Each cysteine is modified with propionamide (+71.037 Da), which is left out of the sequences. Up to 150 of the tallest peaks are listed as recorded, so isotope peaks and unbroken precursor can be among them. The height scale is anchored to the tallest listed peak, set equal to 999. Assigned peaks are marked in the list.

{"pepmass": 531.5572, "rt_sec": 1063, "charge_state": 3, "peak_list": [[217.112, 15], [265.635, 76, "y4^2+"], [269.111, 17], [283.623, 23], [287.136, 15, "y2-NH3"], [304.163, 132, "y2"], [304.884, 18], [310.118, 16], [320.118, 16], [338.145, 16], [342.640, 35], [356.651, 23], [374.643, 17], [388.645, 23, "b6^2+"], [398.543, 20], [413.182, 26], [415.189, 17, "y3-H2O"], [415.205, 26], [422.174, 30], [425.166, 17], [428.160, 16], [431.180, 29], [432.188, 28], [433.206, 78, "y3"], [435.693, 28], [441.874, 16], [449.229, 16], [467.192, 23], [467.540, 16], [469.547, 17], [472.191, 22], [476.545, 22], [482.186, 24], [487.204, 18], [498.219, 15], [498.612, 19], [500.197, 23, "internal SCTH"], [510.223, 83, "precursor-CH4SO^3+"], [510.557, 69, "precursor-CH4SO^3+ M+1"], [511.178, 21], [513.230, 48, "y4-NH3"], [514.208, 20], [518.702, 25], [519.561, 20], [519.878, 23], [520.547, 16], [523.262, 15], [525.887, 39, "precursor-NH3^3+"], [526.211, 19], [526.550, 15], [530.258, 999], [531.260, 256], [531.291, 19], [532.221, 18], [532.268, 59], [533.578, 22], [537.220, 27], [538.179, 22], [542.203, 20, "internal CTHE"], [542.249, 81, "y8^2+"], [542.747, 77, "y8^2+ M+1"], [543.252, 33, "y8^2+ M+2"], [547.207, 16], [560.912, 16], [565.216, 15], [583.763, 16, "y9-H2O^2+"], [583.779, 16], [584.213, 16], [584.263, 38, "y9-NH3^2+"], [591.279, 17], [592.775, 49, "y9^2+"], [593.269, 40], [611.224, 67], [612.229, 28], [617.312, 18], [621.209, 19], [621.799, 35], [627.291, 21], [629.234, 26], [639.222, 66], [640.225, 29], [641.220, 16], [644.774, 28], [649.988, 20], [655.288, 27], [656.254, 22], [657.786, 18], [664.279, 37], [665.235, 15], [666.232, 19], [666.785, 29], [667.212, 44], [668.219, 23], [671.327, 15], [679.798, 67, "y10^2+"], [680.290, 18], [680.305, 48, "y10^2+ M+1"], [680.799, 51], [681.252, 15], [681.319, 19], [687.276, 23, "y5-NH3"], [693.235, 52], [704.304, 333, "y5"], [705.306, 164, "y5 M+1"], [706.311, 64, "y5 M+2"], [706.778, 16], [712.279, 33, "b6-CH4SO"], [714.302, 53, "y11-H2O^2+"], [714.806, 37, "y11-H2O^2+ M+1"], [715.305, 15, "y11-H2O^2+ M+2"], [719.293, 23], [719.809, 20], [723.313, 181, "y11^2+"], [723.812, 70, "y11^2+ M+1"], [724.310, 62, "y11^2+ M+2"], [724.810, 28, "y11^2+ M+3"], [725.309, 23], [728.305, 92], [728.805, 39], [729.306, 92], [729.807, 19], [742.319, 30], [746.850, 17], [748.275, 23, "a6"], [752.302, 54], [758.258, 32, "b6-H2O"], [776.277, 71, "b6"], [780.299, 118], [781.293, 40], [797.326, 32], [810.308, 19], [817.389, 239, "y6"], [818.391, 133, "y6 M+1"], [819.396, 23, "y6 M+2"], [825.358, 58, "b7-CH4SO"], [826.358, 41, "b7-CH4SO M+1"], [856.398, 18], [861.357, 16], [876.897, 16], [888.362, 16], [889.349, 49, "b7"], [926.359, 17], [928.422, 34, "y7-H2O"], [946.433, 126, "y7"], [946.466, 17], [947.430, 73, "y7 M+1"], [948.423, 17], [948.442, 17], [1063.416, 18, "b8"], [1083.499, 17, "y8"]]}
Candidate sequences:
#1 M(+15.99)SCTHELCPEER 0.99
PTMs: oxidation on M1; Elemental formula: C62H101N19O24S3; Calculated mass: 1591.6429 Da; Share of listed intensity explained: 44%; Bonds covered: 10 of 11; Protein: Nck-associated protein 1 (NCKAP1, Q9Y2A7); Protein positions: 577-588; Organism: Homo sapiens; Specificity: one end was not made by the enzyme; Residues the ladder does not order: E11-R12

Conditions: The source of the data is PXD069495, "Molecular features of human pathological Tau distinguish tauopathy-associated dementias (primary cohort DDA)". The biological material was derived from Homo sapiens. Sample conditions: material: cerebral cortex; clinical group: chronic traumatic encephalopathy; extract: sarkosyl-insoluble fraction. The digesting enzyme was trypsin. The spectra were recorded on timsTOF Pro.